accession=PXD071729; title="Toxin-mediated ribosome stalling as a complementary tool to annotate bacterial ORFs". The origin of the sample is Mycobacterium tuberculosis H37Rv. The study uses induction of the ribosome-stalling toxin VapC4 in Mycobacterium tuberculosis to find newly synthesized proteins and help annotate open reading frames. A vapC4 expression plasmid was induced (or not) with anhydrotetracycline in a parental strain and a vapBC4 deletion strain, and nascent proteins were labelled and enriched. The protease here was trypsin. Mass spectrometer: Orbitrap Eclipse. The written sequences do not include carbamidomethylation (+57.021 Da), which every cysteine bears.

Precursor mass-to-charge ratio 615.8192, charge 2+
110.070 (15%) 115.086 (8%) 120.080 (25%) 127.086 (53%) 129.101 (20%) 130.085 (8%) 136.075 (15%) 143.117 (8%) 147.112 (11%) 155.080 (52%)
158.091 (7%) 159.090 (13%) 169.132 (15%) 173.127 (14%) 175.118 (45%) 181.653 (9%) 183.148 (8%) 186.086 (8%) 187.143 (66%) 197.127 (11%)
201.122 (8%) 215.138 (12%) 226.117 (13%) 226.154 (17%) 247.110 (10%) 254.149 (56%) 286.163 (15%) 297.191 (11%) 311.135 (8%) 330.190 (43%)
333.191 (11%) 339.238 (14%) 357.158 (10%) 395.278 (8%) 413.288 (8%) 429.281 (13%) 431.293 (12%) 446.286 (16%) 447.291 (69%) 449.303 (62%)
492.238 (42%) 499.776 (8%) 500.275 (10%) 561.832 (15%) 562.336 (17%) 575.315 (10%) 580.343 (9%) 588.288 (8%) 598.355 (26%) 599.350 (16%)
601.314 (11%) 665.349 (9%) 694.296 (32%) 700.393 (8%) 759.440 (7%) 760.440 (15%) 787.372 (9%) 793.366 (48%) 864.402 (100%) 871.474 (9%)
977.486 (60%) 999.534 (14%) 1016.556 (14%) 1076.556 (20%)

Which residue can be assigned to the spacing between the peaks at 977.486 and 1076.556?
The spacing of 99.070 matches valine (V), whose residue mass is 99.068.

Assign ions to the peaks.
175.118 y_1 | 492.238 y_3 | 694.296 y_5 | 793.366 y_6 | 864.402 y_7 | 977.486 y_8 | 1076.556 y_9 | 155.080 b_2 | 254.149 b_3 | 158.091 y_1-NH3 | 127.086 a_2 | 226.154 a_3 | 169.132 int. PV-CO | 197.127 int. PV | 159.090 Imm-W

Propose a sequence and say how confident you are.
GPVIAVSDWMR (confident, 99%)

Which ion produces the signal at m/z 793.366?
m/z 793.366: y_6, the last 6 residues (VSDWMR), charge 1+.